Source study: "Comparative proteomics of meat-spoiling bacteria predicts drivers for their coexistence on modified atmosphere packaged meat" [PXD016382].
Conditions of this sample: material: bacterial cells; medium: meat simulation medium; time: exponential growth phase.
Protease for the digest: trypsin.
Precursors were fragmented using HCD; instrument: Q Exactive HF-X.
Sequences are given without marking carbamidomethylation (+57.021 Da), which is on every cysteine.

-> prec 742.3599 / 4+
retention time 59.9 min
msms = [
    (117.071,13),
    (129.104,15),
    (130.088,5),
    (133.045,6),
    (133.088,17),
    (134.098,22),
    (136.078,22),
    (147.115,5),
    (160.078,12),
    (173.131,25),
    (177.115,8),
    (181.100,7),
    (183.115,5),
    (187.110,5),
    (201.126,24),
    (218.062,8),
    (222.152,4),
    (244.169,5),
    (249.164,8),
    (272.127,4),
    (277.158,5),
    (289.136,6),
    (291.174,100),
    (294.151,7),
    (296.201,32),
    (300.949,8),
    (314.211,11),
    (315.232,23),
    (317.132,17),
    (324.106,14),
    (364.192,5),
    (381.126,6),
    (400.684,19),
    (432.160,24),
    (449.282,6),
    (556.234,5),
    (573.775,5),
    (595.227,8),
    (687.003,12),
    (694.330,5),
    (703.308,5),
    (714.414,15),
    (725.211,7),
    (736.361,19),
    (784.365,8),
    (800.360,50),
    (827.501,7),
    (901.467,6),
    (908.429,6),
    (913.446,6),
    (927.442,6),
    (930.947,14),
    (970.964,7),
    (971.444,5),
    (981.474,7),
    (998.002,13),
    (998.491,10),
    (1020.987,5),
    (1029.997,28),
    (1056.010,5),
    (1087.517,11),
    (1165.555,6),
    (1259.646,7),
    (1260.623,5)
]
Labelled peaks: 147.115 -> y1, 294.151 -> y2, 556.234 -> y4, 703.308 -> y5, 800.360 -> y6, 400.684 -> y6²⁺, 913.446 -> y7, 930.947 -> y16²⁺, 981.474 -> y17²⁺, 1029.997 -> y18²⁺, 687.003 -> y18³⁺, 1087.517 -> y19²⁺, 1165.555 -> y21²⁺, 201.126 -> b2, 314.211 -> b3, 694.330 -> b6, 908.429 -> b8, 129.104 -> y1-H2O, 130.088 -> y1-NH3, 736.361 -> y6-CH4SO, 998.002 -> y18-CH4SO²⁺, 1020.987 -> y18-H2O²⁺, 183.115 -> b2-H2O, 296.201 -> b3-H2O, 173.131 -> a2, 218.062 -> internal-CG, 249.164 -> internal-LY-CO, 272.127 -> internal-GVD, 277.158 -> internal-LY, 317.132 -> internal-CGV, 324.106 -> internal-YC, 364.192 -> internal-SLY, 381.126 -> internal-YCG, 432.160 -> internal-CGVD, 133.045 -> Imm-C(cam), 136.078 -> Imm-Y
Candidate: ISLYCGVDPTGDSMHIGHLIPFMMM[Oxidation]K, 0.85; alternatively ISLYCGVDPTGDSMHIGHLIPFM[Oxidation]MMK, 0.05; alternatively ISLYCGVDPTGDSMHIGHLIPFMM[Oxidation]MK, 0.05
Positional isomers that this scan does not fully resolve.
PTMs: oxidation on M25 | Theoretical neutral mass: 2965.3669 Da | Precursor mass error: +14.7 ppm | Share of listed intensity explained: 58% | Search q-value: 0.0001 | Neutral mass: 2965.410 Da | Order taken from the database: I1-S2, Y4-C5, G11-L19